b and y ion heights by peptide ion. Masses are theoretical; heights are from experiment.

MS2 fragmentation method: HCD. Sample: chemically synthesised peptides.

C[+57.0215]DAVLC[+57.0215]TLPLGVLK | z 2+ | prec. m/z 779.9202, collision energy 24
147.1128(4) y1+
260.1969(15) y2+
276.0649(23) b2+
347.1020(94) b3+
359.2653(2) y3+
416.2867(6) y4+
446.1704(62) b4+
557.3386(2) y10++
559.2545(21) b5+
626.4236(47) y6+
719.2851(6) b6+
739.5076(13) y7+
820.3328(4) b7+
840.5553(29) y8+
933.4169(6) b8+
1000.5859(72) y9+
1113.6700(100) y10+
1212.7384(19) y11+
1283.7755(9) y12+
1299.6436(3) b12+

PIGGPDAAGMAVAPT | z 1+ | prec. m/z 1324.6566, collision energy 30
211.1441(6) b2+
217.1183(11) y2+
268.1656(8) b3+
288.1554(4) y3+
325.1870(12) b4+
422.2398(4) b5+
537.2667(65) b6+
608.3038(49) b7+
646.3229(3) y7+
679.3409(62) b8+
736.3624(26) b9+
867.4029(54) b10+
938.4400(100) b11+
1037.5084(83) b12+
1108.5455(65) b13+
1205.5983(3) b14+

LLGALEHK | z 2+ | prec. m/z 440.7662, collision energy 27
147.1128(2) y1+
227.1754(25) b2+
284.1717(15) y2+
284.1969(2) b3+
327.6821(7) y6++
355.2340(2) b4+
384.2242(18) y7++
413.2143(4) y3+
526.2984(6) y4+
597.3355(4) y5+
654.3569(100) y6+
767.4410(16) y7+

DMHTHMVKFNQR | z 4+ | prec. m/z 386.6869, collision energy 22
175.1190(3) y1+
247.0747(3) b2+
282.6481(1) y4++
303.1775(5) y2+
308.1691(4) y7+++
311.6237(7) b5++
346.6956(8) y5++
353.8554(4) y8+++
384.1336(3) b3+
387.5380(23) y9+++
396.2298(12) y6++
417.2205(4) y3+
433.2243(100) y10+++
461.7500(21) y7++
476.9044(11) y11+++
485.1813(1) b4+
530.2795(5) y8++
564.2889(13) y4+
580.8033(7) y9++
622.2402(3) b5+
692.3839(8) y5+
791.4523(1) y6+